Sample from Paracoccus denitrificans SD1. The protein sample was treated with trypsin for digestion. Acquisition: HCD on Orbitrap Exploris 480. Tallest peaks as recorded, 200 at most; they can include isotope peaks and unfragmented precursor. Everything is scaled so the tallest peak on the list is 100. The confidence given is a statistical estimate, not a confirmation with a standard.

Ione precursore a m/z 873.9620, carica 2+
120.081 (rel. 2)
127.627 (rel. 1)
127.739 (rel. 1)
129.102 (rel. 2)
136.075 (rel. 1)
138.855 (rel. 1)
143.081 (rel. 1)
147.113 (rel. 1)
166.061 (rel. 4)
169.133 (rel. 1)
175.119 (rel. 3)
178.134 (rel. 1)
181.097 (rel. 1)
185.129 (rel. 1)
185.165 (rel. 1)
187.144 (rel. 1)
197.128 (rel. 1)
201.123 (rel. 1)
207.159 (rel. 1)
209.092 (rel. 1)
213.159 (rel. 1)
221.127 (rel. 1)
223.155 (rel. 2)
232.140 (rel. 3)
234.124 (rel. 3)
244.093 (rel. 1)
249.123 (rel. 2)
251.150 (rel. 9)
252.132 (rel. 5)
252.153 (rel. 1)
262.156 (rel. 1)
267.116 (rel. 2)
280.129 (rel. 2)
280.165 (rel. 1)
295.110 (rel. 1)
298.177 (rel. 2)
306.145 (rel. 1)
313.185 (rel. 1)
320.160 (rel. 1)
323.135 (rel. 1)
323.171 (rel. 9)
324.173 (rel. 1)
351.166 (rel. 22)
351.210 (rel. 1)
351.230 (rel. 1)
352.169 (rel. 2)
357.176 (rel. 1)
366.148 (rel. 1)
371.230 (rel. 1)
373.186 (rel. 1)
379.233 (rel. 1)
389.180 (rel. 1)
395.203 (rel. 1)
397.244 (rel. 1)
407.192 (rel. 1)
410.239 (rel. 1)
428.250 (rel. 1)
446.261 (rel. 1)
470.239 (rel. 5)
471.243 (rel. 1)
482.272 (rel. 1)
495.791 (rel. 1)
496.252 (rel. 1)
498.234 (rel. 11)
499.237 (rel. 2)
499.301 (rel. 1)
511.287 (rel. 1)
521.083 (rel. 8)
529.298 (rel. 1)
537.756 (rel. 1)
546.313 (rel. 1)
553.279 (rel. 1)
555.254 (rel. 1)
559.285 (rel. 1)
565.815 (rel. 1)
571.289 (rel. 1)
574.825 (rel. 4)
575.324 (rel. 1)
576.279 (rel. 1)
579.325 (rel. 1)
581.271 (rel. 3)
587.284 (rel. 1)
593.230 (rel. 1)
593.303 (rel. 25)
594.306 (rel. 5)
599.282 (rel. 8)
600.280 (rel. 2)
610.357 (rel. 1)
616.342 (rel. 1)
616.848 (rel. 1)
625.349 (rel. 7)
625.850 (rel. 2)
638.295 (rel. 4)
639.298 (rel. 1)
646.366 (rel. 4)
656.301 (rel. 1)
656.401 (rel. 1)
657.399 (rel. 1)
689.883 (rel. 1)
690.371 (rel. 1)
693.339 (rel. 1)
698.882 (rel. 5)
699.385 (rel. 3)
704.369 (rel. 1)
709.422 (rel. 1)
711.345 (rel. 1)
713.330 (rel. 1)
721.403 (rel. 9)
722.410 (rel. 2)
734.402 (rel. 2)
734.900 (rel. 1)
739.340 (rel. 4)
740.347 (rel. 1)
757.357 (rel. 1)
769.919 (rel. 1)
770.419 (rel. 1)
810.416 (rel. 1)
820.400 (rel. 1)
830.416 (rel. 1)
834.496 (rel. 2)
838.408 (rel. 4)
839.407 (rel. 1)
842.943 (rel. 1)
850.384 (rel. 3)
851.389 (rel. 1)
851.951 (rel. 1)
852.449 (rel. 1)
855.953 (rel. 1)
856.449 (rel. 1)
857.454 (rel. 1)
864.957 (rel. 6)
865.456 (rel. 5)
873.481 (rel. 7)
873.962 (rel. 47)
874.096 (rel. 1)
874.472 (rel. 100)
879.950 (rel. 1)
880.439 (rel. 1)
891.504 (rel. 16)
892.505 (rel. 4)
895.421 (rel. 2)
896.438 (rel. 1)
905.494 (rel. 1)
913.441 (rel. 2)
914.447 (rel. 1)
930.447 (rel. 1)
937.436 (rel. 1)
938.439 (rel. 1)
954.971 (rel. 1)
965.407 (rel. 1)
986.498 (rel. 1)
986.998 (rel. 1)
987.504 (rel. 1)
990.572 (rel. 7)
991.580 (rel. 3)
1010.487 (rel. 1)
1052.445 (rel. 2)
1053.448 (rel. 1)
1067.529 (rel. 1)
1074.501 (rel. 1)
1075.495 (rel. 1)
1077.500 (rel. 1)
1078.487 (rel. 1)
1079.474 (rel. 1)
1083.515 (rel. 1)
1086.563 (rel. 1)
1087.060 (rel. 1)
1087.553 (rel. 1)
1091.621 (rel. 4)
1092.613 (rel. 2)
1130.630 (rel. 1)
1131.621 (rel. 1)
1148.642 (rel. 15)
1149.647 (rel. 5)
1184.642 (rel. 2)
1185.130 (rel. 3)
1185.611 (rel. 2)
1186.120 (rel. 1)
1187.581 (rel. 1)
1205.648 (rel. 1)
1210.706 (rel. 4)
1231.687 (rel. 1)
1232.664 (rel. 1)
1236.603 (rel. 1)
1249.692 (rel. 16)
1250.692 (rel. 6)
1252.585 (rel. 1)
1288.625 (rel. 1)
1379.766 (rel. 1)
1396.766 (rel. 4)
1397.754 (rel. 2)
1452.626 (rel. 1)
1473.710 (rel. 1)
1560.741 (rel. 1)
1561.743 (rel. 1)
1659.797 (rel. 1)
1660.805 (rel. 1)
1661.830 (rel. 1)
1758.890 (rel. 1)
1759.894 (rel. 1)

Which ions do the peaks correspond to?
873.962 (precursor^2+); 593.303 (y5); 351.166 (b4); 891.504 (y8); 1249.692 (y12); 1148.642 (y11); 498.234 (b5); 323.171 (a4); 721.403 (y6); 599.282 (b6); 990.572 (y9); 625.349 (y12^2+); 864.957 (precursor-18^2+); 1250.692 (y12 isotope); 252.132 (a3); 698.882 (y13^2+); 1149.647 (y11 isotope); 865.456 (precursor-18^2+ isotope); 470.239 (a5); 594.306 (y5 isotope); 739.340 (b8-18); 892.505 (y8 isotope); 1091.621 (y10); 1396.766 (y13); 574.825 (y11^2+); 838.408 (b9-18); 638.295 (b7-18); 232.140 (y2); 699.385 (y13^2+ isotope); 175.119 (y1); 991.580 (y9 isotope); 581.271 (b6-18); 625.850 (y12^2+ isotope); 734.402 (y14^2+); 280.129 (b3); 352.169 (b4 isotope); 913.441 (b10); 120.081 (immonium F); 249.123 (int FT); 600.280 (b6 isotope); 722.410 (y6 isotope); 499.237 (b5 isotope); 757.357 (b8); 395.203 (y3); 616.342 (y12-18^2+); 734.900 (y14^2+ isotope); 656.301 (b7); 769.919 (y15^2+); 575.324 (y11^2+ isotope); 1231.687 (y12-18); 839.407 (b9-18 isotope); 546.313 (y10^2+); 496.252 (y4); 306.145 (int FTG); 770.419 (y15^2+ isotope); 495.791 (y9^2+); 689.883 (y13-18^2+); 324.173 (a4 isotope); 1131.621 (y11-17); 471.243 (a5 isotope); 576.279 (y5-17); 914.447 (b10 isotope); 616.848 (y12-18^2+ isotope); 740.347 (b8-18 isotope); 209.092 (b2); 136.075 (immonium Y); 639.298 (b7-18 isotope); 690.371 (y13-17^2+); 1232.664 (y12-17); 1130.630 (y11-18); 565.815 (y11-18^2+); 201.123 (int TV); 407.192 (int FTGT); 704.369 (y6-17); 181.097 (a2); 320.160 (int AFT); 143.081 (int AA); 371.230 (int TVGL); 571.289 (a6); 221.127 (int FT-28)

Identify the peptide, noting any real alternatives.
#1 [Gln->pyro-Glu]-QPAAFTGTVGLKPTYGR | 0.99

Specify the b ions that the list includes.
b2, b3, b4, b5, b6, b7, b8 and b10.